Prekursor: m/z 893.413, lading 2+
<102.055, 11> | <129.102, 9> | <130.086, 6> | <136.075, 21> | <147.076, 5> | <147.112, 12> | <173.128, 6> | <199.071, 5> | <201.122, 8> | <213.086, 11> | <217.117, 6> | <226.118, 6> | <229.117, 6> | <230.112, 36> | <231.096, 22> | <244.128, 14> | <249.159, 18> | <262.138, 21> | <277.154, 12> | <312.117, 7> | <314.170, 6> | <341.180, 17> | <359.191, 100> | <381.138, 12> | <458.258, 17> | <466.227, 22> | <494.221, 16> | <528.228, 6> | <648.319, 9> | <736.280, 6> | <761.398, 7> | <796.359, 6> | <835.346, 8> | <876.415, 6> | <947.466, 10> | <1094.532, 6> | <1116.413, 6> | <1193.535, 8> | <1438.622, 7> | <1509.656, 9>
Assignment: YLADNDFADLSGDELK
Estimated confidence: confident, 99%
Modifications: none; Molecular formula: C78H116N18O30; Bond coverage: 8 of 15; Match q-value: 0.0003; Source protein: F420-0--gamma-glutamyl ligase (GXM18_10385, A0ABX6J6Y8); Protein's organism: Blautia producta; Stretches of unproven order: Y1-L2, D4-D6, S11-L15
Identified fragments:
<102.055, 11> E immonium | <129.102, 9> y1-H2O | <130.086, 6> y1-NH3 | <136.075, 21> Y immonium | <147.076, 5> none | <147.112, 12> y1 | <173.128, 6> none | <199.071, 5> none | <201.122, 8> none | <213.086, 11> none | <217.117, 6> none | <226.118, 6> none | <229.117, 6> none | <230.112, 36> none | <231.096, 22> none | <244.128, 14> none | <249.159, 18> a2 | <262.138, 21> none | <277.154, 12> b2 | <312.117, 7> none | <314.170, 6> none | <341.180, 17> none | <359.191, 100> none | <381.138, 12> none | <458.258, 17> none | <466.227, 22> none | <494.221, 16> none | <528.228, 6> none | <648.319, 9> y6 | <736.280, 6> none | <761.398, 7> y7 | <796.359, 6> none | <835.346, 8> none | <876.415, 6> y8 | <947.466, 10> y9 | <1094.532, 6> y10 | <1116.413, 6> none | <1193.535, 8> none | <1438.622, 7> y13 | <1509.656, 9> y14

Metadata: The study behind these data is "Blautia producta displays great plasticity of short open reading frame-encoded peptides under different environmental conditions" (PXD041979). The sample under study is from Blautia producta ATCC 27340 = DSM 2950. Conditions of this sample: strain: DSM 2950; genome: CP039126; material: cells; time: exponential phase; medium: YCFA; extract: low-molecular-weight fraction, basic depletion (ACN/TEAB). The peptides come from proteins digested with trypsin. Fragmentation by HCD.